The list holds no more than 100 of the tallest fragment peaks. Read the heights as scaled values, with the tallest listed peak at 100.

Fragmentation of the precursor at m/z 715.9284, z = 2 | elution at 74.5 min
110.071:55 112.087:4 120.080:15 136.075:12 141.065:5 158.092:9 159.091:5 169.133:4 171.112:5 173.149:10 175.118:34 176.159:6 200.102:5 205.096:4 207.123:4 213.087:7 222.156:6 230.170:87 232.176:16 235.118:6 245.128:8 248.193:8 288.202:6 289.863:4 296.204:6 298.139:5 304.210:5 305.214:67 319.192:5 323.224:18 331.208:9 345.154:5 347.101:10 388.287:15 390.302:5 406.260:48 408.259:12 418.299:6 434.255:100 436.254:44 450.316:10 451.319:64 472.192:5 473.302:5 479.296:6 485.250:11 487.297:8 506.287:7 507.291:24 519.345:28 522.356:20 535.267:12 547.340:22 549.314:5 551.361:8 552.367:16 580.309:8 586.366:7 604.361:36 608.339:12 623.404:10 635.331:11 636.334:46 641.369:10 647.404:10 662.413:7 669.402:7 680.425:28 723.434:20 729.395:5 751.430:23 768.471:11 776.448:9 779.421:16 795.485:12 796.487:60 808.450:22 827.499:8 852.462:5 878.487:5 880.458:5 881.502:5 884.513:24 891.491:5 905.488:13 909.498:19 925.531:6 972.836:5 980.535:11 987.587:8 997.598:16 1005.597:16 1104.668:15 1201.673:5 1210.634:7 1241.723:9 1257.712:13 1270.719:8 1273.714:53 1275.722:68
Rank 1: (tmtpro)-ELGFGTAK(tmtpro), almost certain, 99%
Chemical formula: C53[13C]14H109N11[15N]4O18
Monoisotopic mass: 1429.8426 Da
Precursor mass error: -0.3 ppm
Bond coverage: 7 of 7
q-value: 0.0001
Protein match: Lysyl oxidase homolog 2 (Loxl2, P58022)
Neutral mass: 1429.842 Da
Order not fixed by the main ion series: none
Fragment assignments:
* 120.080 = immonium F
* 305.214 = intact tag
* 406.260 = a1
* 434.255 = b1
* 451.319 = y1
* 519.345 = a2
* 522.356 = y2
* 547.340 = b2
* 604.361 = b3
* 623.404 = y3
* 662.413 = y4-H2O
* 680.425 = y4
* 723.434 = a4
* 751.430 = b4
* 808.450 = b5
* 827.499 = y5
* 881.502 = a6
* 884.513 = y6
* 891.491 = b6-H2O
* 909.498 = b6
* 980.535 = b7
* 997.598 = y7

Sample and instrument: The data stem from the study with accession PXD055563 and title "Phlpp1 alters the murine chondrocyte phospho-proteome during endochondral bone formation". The sample material stems from Mus musculus. The sample: material: chondrocytes; extract: total protein (unenriched); fraction: 10. The peptides come from proteins digested with trypsin. The peptides were measured on Orbitrap Fusion Lumos.